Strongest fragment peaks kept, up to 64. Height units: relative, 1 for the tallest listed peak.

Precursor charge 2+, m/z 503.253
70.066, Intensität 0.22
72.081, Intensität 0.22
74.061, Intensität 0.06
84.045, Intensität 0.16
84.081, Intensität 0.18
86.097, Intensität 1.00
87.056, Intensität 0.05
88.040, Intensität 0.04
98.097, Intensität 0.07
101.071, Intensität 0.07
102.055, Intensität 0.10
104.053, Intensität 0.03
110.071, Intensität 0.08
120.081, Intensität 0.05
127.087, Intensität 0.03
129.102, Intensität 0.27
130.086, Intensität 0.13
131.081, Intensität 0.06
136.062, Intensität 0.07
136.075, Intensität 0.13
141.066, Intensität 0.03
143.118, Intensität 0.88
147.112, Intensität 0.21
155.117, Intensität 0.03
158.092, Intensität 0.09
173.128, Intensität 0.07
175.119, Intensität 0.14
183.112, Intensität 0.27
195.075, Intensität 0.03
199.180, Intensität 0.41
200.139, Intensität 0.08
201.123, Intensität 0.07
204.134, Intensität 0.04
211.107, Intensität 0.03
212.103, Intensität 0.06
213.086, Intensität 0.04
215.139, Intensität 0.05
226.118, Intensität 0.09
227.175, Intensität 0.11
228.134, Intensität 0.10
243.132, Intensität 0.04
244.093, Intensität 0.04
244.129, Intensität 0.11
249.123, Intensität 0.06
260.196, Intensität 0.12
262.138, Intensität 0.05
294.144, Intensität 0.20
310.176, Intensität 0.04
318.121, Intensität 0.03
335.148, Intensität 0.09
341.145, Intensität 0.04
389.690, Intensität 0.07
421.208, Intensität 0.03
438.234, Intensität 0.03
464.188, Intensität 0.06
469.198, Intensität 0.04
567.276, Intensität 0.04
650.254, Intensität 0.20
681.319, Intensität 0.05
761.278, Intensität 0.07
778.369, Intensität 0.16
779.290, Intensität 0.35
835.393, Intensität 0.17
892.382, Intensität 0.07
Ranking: {"[Carbamidomethyl]-LGPNEQYK": "85%"}
Modified residues: carbamidomethylation on the N-terminus
Formula: C44H68N12O15
Calculated mass: 1004.4927 Da
Matched intensity: 54%
Backbone bonds with an ion: 7 of 7
Species: Mus musculus
Measured neutral mass: 1004.491 Da
Stretches of unproven order: none
Peaks accounted for: 147.11 -> y1 | 310.18 -> y2 | 438.23 -> y3 | 567.28 -> y4 | 681.32 -> y5 | 778.37 -> y6 | 389.69 -> y6(2+) | 835.39 -> y7 | 228.13 -> b2 | 129.10 -> y1-18 | 130.09 -> y1-17 | 421.21 -> y3-17 | 143.12 -> a1 | 200.14 -> a2 | 212.10 -> int. PN | 244.09 -> int. NE | 341.15 -> int. PNE | 70.07 -> imm(P) | 84.05 -> imm(E-18) | 84.08 -> imm(K-17) | 86.10 -> imm(L/I) | 87.06 -> imm(N) | 101.07 -> imm(Q) | 102.06 -> imm(E) | 136.08 -> imm(Y)

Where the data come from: The sample comes from Mus musculus. The sample: genotype: wild type. Peptides were produced with trypsin as the protease. Fragmentation was carried out by HCD, with Q Exactive Plus as the instrument.